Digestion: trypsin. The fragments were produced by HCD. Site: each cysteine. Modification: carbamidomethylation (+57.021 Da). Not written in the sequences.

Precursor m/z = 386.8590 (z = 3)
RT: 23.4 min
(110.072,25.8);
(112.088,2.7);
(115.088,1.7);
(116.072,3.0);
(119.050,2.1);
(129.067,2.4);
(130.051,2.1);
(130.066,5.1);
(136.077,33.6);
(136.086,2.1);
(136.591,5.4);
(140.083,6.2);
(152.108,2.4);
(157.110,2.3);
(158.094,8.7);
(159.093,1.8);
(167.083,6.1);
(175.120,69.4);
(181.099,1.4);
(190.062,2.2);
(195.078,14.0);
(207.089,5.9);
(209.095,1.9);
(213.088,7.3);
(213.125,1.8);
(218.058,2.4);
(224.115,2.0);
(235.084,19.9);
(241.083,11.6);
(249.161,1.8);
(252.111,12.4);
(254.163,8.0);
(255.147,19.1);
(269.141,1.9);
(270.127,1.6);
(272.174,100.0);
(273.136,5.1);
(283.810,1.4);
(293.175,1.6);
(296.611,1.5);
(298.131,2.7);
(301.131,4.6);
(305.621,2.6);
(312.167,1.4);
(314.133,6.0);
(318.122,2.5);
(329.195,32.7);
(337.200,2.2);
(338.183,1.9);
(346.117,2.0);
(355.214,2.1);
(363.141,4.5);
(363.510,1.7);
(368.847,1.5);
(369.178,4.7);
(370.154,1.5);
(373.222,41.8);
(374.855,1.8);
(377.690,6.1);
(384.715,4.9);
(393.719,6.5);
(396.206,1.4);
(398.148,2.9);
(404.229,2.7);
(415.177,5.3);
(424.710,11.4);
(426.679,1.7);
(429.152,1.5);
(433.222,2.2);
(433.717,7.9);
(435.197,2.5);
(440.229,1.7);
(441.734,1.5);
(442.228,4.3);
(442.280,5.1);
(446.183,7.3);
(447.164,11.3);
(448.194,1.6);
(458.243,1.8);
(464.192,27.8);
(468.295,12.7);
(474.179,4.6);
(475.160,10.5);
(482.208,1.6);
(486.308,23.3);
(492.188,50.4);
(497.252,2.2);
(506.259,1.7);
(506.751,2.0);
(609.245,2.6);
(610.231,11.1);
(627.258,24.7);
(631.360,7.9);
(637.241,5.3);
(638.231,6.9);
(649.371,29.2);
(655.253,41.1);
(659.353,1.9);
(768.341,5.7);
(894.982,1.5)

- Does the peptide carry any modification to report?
  No modification to report.

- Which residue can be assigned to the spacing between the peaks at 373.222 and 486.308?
  Here the gap is 113.086, a match for leucine or isoleucine (L/I) with its residue mass of 113.084.

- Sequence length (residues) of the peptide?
  9 residues.

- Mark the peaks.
    175.12 y1
  272.17 y2
  136.59 y2(2+)
  373.22 y3
  486.31 y4
  649.37 y5
  393.72 y6(2+)
  157.11 y1-H2O
  158.09 y1-NH3
  254.16 y2-H2O
  255.15 y2-NH3
  355.21 y3-H2O
  468.30 y4-H2O
  631.36 y5-H2O
  384.72 y6-H2O(2+)
  441.73 y7-H2O(2+)
  442.23 y7-NH3(2+)
  506.26 y8-H2O(2+)
  506.75 y8-NH3(2+)
  241.08 b2-H2O
  492.19 b4-H2O
  655.25 b5-H2O
  768.34 b6-H2O
  435.20 b7-H2O(2+)
  224.12 internal NH-CO
  252.11 internal NH
  273.14 internal HY-CO
  301.13 internal HY
  415.18 internal NHY
  110.07 imm. H
  112.09 imm. R-NH3
  136.08 imm. Y

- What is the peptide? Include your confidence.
  EENHYLTPR
Confidence: high
Not ruled out: n/a

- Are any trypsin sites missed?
  It has none.